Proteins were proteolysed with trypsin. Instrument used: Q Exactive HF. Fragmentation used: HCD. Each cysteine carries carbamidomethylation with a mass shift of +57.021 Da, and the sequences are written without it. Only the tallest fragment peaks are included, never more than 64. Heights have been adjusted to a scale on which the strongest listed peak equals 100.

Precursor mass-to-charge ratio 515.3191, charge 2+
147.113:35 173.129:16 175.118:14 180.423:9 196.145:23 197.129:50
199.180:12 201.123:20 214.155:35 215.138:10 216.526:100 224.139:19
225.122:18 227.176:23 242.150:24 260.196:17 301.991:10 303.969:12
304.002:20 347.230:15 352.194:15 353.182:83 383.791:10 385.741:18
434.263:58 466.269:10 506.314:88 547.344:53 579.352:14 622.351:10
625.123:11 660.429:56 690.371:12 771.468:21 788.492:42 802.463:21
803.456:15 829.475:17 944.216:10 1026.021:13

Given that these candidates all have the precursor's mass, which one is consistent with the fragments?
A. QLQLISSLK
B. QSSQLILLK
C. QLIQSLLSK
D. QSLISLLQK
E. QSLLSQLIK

Result: A, QLQLISSLK. The matched b and y ions number 8 for A, 2 for B, 5 for C, 1 for D and 2 for E.

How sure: very strong, 99%
Assignments: 147.113 y1, 173.129 internal IS-CO, 199.180 internal LI-CO, 201.123 internal IS, 214.155 a2, 224.139 b2-H2O, 225.122 b2-NH3, 227.176 internal LI, 242.150 b2, 260.196 y2, 347.230 y3, 352.194 b3-H2O, 353.182 b3-NH3, 385.741 y7-H2O++, 434.263 y4, 466.269 b4-NH3, 506.314 precursor-H2O++, 547.344 y5, 579.352 b5-NH3, 660.429 y6, 771.468 y7-NH3, 788.492 y7